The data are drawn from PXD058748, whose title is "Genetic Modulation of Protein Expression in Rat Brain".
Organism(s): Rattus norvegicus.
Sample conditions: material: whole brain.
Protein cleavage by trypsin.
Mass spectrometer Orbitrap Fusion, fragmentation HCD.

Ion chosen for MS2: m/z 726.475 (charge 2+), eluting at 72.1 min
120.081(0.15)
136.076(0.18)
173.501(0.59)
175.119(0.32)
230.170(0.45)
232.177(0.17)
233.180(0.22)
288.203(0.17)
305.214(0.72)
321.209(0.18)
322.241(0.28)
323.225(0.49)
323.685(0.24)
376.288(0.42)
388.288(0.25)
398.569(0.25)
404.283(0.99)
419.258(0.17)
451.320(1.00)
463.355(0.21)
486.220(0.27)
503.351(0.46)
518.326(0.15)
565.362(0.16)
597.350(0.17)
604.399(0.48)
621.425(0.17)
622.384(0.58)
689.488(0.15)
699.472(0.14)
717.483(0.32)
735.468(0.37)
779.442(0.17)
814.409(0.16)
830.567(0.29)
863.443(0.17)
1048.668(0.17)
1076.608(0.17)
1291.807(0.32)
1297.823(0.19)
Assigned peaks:
451.320: y1 +K(tmtpro)
565.362: y2 +N
622.384: y3 +G
735.468: y4 +L
1048.668: y7 +VTI
404.283: b1 +(tmtpro)-V
503.351: b2 +V
604.399: b3 +T
717.483: b4 +I
830.567: b5 +L
699.472: b4-18
376.288: a1
689.488: a4
305.214: intact tag
Best match: (tmtpro)-VVTILGNK(tmtpro)
Est. probability: 99%
Molecular formula: C54[13C]14H120N12[15N]4O17; Calculated monoisotopic mass: 1450.9368 Da; Matched intensity: 50%; Backbone bonds with an ion: 7 of 7; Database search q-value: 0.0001; Source protein: Phosphorylated adapter RNA export protein (Phax, Q63068); Position in protein: 240-247; Organism: Rattus norvegicus; Order taken from the database: none